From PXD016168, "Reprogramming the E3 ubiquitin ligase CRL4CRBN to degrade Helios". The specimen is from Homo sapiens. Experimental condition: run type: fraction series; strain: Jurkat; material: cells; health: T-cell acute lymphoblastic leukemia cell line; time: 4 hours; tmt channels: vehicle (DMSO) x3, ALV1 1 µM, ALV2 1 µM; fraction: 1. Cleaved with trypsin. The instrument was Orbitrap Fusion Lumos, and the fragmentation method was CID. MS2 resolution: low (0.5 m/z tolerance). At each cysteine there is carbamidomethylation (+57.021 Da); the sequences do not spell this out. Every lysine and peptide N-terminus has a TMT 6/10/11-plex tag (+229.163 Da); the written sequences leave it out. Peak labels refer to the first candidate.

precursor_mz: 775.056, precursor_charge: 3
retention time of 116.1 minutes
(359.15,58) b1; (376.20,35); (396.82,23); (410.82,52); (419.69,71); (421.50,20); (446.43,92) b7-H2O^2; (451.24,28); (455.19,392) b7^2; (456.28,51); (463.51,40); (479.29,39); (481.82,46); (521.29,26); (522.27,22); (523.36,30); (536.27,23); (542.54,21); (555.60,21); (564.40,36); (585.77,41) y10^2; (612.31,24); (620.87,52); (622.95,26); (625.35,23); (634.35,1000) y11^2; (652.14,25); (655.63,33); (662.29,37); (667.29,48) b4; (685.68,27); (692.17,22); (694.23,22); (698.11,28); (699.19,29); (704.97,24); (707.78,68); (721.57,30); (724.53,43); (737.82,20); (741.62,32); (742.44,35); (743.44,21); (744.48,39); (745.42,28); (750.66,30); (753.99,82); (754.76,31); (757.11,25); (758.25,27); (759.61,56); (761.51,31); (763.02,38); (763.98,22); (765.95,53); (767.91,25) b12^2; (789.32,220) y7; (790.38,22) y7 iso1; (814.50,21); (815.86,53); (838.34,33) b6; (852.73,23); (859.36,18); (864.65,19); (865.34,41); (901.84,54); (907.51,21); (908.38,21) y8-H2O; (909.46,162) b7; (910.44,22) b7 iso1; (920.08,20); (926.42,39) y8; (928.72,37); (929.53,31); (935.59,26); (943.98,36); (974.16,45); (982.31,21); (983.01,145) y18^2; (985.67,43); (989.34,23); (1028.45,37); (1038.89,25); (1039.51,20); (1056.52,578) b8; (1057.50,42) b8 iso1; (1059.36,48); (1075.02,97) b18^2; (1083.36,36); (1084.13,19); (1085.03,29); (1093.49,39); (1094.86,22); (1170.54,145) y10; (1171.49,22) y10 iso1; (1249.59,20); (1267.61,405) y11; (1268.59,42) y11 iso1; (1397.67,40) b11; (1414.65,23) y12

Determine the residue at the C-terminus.
Arginine, R.

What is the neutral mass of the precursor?
2322.146 Da, where the mass equals 3 times (m/z − 1.00728).

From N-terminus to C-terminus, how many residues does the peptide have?
It contains 19 residues.

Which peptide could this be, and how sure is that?
EPPNGNAFPPFHPGTMLDR
Posterior probability: 99%

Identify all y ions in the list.
y7, y8, y10, y11, y12 and y18.